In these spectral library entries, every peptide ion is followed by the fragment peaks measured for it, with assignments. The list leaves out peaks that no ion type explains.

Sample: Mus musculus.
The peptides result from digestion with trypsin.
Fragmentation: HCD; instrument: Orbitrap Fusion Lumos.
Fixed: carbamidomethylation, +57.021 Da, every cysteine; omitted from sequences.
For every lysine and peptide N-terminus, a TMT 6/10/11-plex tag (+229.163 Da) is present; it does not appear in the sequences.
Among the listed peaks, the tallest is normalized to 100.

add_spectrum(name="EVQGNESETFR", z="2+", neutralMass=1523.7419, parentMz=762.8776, m_z=[158.09, 175.12, 217.08, 230.17, 305.16, 322.19, 331.22, 359.21, 406.21, 423.23, 430.29, 458.28, 558.34, 586.34, 639.31, 643.36, 729.41, 757.40, 858.45, 865.37, 886.44, 939.42, 955.47, 973.48, 1050.45, 1067.48, 1074.53, 1084.51, 1102.52, 1166.54, 1203.57], intensity=[15, 62, 13, 81, 19, 12, 53, 100, 13, 48, 20, 57, 11, 36, 49, 26, 13, 44, 25, 14, 40, 40, 11, 18, 30, 18, 16, 12, 18, 48, 11], annotation=["y(1)-NH3", "y(1)", "int(ES)", "tag ion", "y(2)-NH3", "y(2)", "a(1)", "b(1)", "y(3)-NH3", "y(3)", "a(2)", "b(2)", "a(3)", "b(3)", "y(5)", "b(4)", "a(5)", "b(5)", "a(6)", "y(7)-NH3", "b(6)", "y(8)", "b(7)-H2O", "b(7)", "y(9)-NH3", "y(9)", "a(8)", "b(8)-H2O", "b(8)", "y(10)", "b(9)"])
Confidence in the match: 0.99

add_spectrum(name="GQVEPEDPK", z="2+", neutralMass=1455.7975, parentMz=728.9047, m_z=[230.17, 259.20, 287.19, 376.28, 387.26, 415.25, 473.33, 486.32, 514.32, 615.36, 643.36, 814.45, 869.46, 984.48], intensity=[29, 5, 4, 12, 5, 21, 100, 12, 15, 15, 33, 8, 4, 35], annotation=["tag ion", "a(1)", "b(1)", "y(1)", "a(2)", "b(2)", "y(2)", "a(3)", "b(3)", "a(4)", "b(4)", "y(5)", "b(6)", "b(7)"])
Confidence in the match: 0.99

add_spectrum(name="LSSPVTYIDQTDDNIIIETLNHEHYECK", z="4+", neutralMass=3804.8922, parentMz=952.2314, m_z=[136.08, 230.17, 244.09, 315.26, 343.25, 376.28, 430.29, 446.15, 489.32, 499.31, 517.32, 536.31, 665.35, 685.44, 713.44, 786.49, 796.48, 814.49, 828.41, 901.44, 949.55, 959.54, 965.47, 977.55, 1090.63, 1094.51, 1205.67, 1231.57], intensity=[60, 57, 17, 13, 26, 23, 30, 13, 20, 27, 100, 26, 35, 39, 94, 17, 72, 97, 45, 19, 19, 24, 56, 39, 14, 23, 15, 22], annotation=["immonium Y", "tag ion", "int(DQ)", "a(1)", "b(1)", "y(1)", "b(2)", "int(TDDN)", "a(3)", "b(3)-H2O", "b(3)", "y(2)", "y(3)", "a(5)", "b(5)", "a(6)", "b(6)-H2O", "b(6)", "y(4)", "y(12)++", "a(7)", "b(7)-H2O", "y(5)", "b(7)", "b(8)", "y(6)", "b(9)", "y(7)"])
Confidence in the match: 0.99

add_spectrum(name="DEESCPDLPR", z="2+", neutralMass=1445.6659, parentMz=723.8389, m_z=[158.09, 175.12, 213.09, 230.17, 255.14, 272.17, 345.20, 385.26, 446.24, 474.24, 575.29, 603.28, 690.32, 822.35, 844.39, 850.34, 1062.42, 1102.48], intensity=[11, 41, 15, 29, 45, 27, 31, 100, 13, 22, 17, 32, 25, 30, 15, 40, 94, 33], annotation=["y(1)-NH3", "y(1)", "int(PD)", "tag ion", "y(2)-NH3", "y(2)", "b(1)", "y(3)", "a(2)", "b(2)", "a(3)", "b(3)", "b(4)", "a(5)", "y(7)", "b(5)", "b(7)", "y(9)"])
Confidence in the match: 0.99

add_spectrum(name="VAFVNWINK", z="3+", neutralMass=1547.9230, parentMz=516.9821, m_z=[120.08, 159.09, 230.17, 301.24, 329.24, 372.28, 376.28, 400.28, 473.29, 490.32, 519.35, 547.34, 603.40, 618.42, 646.41, 732.46, 760.45, 918.54, 946.53], intensity=[5, 66, 51, 7, 16, 5, 26, 41, 14, 100, 7, 59, 34, 7, 35, 6, 61, 4, 4], annotation=["immonium F", "immonium W", "tag ion", "a(1)", "b(1)", "a(2)", "y(1)", "b(2)", "y(2)-NH3", "y(2)", "a(3)", "b(3)", "y(3)", "a(4)", "b(4)", "a(5)", "b(5)", "a(6)", "b(6)"])
Confidence in the match: 0.99

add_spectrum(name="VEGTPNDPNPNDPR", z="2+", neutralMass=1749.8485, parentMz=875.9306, m_z=[158.09, 175.12, 212.10, 230.17, 254.16, 255.14, 272.17, 301.24, 327.13, 329.24, 370.17, 428.18, 430.29, 458.28, 515.30, 538.23, 588.36, 616.35, 809.39, 942.47, 1153.57], intensity=[3, 17, 6, 20, 3, 12, 100, 5, 11, 10, 3, 3, 3, 9, 7, 5, 8, 12, 21, 19, 3], annotation=["y(1)-NH3", "y(1)", "int(PN)", "tag ion", "y(2)-H2O", "y(2)-NH3", "y(2)", "a(1)", "int(PND)", "b(1)", "y(3)-NH3", "int(TPND)", "a(2)", "b(2)", "b(3)", "int(PNDPN)", "a(4)", "b(4)", "y(7)", "b(7)", "b(9)"])
Confidence in the match: 0.99